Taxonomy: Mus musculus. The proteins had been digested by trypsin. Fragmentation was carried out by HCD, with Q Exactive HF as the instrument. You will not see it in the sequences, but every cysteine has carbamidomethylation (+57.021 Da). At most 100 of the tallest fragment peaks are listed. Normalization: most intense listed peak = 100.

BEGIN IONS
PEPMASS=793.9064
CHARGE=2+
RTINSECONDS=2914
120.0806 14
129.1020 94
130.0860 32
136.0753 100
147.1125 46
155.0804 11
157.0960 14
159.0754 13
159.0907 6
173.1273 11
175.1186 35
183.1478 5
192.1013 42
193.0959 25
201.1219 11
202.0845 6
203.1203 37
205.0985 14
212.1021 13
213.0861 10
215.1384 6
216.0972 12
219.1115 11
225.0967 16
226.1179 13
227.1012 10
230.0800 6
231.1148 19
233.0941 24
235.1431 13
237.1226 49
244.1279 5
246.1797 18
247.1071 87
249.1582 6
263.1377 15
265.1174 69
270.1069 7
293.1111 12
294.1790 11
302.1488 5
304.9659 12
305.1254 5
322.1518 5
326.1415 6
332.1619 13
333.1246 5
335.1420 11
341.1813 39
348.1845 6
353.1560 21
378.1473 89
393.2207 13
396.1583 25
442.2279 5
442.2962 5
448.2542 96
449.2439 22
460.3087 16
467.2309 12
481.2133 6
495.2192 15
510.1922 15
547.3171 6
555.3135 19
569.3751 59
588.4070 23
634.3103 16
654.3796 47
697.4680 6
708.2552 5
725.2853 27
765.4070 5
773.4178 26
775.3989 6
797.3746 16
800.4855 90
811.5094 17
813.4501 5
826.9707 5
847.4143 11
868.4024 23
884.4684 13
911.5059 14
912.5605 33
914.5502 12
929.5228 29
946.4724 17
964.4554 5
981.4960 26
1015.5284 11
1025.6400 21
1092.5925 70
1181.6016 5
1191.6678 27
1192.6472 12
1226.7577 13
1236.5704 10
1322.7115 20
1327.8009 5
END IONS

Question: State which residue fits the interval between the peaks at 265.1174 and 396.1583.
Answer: Difference 131.0409, in line with methionine (M) (residue mass 131.0405).

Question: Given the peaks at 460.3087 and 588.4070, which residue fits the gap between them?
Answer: The interval measures 128.0983 and matches lysine (K), residue mass 128.0950.

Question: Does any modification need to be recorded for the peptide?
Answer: No, none to report.

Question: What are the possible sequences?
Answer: YTMVYEPDKTLVK, 99%

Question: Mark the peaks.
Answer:
- y1, 147.1125
- y2, 246.1797
- y4, 460.3087
- y5, 588.4070
- y7, 800.4855
- y8, 929.5228
- y9, 1092.5925
- y10, 1191.6678
- y11, 1322.7115
- b2, 265.1174
- b3, 396.1583
- b4, 495.2192
- y1-H2O, 129.1020
- y1-NH3, 130.0860
- y4-H2O, 442.2962
- y8-H2O, 911.5059
- b2-H2O, 247.1071
- b3-H2O, 378.1473
- a2, 237.1226
- a4, 467.2309
- TMV internal, 332.1619
- PDK internal, 341.1813
- PDKT internal, 442.2279
- PDKTL internal, 555.3135
- PDKTLV internal, 654.3796
- imm Y, 136.0753

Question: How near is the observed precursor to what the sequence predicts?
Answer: The error is -5.0 ppm, given a calculated m/z of 793.9104.

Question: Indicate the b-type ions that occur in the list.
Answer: b2, b3 and b4.